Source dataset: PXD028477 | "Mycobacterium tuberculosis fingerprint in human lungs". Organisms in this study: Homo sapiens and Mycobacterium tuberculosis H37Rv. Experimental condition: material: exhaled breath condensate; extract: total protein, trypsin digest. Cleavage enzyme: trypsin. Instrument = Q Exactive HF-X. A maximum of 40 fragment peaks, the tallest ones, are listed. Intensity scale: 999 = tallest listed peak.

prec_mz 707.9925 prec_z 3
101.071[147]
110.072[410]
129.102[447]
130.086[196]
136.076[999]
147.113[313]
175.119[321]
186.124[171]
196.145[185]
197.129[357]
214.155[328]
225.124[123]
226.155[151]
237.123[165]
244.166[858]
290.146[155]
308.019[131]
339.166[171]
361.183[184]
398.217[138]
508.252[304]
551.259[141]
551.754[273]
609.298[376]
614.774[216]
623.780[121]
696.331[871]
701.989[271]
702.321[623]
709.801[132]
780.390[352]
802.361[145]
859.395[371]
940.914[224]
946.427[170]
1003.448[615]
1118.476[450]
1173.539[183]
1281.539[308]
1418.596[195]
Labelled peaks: y(1) +R (175.119), y(3) +GE (361.183), y(4) +F (508.252), y(5) +T (609.298), y(6) +S (696.331), y(7) +Y (859.395), y(8) +S (946.427), y(9) +G (1003.448), y(10) +D (1118.476), y(11) +Y (1281.539), y(12) +H (1418.596), y(12)^2+ (709.801), y(13)^2+ +K(+57.02) (802.361), y(15)^2+ +NY (940.914), b(2)-NH3 (225.124), b(3)-NH3 (339.166), b(8)-H2O^2+ (551.259), b(8)-NH3^2+ (551.754), b(10)-NH3^2+ (623.780), a(1) (101.071), a(2) (214.155), p-H2O^3+ (701.989), p-NH3^3+ (702.321), Imm-H (110.072), Imm-Y (136.076)
Interpretation: QLNYK(+57.02)HYDGSYSTFGER - very likely, 90%
PTMs: carbamidomethylation on K5
Intensity explained: 67%
Backbone bonds with an ion: 13 of 16
Source protein: Alpha-2-macroglobulin (A2M, P01023)
Species: Homo sapiens
Residues the ladder does not order: Q1-L2, N3-Y4, G15-E16